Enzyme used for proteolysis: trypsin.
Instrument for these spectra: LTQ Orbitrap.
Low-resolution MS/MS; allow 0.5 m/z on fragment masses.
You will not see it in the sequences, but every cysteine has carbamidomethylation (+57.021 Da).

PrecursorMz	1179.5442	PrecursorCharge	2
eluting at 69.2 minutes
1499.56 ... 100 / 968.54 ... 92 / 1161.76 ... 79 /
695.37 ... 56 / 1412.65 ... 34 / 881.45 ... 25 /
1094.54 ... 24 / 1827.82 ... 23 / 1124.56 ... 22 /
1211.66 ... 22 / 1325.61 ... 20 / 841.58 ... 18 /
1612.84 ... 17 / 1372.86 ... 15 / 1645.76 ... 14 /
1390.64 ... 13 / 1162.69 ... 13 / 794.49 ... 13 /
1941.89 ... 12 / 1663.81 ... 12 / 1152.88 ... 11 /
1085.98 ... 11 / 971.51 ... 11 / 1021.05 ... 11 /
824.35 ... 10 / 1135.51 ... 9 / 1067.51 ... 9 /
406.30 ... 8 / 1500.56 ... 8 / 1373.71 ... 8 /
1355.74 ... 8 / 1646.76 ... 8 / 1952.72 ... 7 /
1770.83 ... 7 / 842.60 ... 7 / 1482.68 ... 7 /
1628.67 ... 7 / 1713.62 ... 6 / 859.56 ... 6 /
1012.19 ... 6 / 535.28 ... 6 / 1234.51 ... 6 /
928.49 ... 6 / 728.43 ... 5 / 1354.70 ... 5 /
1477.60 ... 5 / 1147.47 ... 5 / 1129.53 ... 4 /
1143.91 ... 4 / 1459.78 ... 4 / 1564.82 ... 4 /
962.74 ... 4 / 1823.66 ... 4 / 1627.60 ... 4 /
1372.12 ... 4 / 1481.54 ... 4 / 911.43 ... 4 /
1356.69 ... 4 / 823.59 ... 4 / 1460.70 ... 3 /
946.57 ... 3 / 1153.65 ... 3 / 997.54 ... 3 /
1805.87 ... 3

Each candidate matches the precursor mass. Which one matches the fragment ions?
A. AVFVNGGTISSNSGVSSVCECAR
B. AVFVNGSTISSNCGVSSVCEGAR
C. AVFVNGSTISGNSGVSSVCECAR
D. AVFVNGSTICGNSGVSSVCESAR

A, AVFVNGGTISSNSGVSSVCECAR. Matching b and y ions: 31 for A, 8 for B, 26 for C and 8 for D.

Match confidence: near certain, 99%
Peak identities:
- y14, 1499.56
- y8, 968.54
- y5, 695.37
- y13, 1412.65
- y7, 881.45
- y21++, 1094.54
- y18, 1827.82
- y10, 1124.56
- y11, 1211.66
- y12, 1325.61
- b9-H2O, 841.58
- y15, 1612.84
- b15-H2O, 1372.86
- b18-H2O, 1645.76
- b15, 1390.64
- y6, 794.49
- y19, 1941.89
- b18, 1663.81
- y19++, 971.51
- y20++, 1021.05
- y9, 1067.51
- y3, 406.30
- y14 M+1, 1500.56
- y17, 1770.83
- y14-NH3, 1482.68
- b9, 859.56
- y20-H2O++, 1012.19
- y4, 535.28
- b13, 1234.51
- b10-H2O, 928.49
- b8-H2O, 728.43
- b16, 1477.60
- b12, 1147.47
- b12-H2O, 1129.53
- b16-H2O, 1459.78
- b17, 1564.82
- y14-H2O, 1481.54
- b10, 946.57
- b19-H2O, 1805.87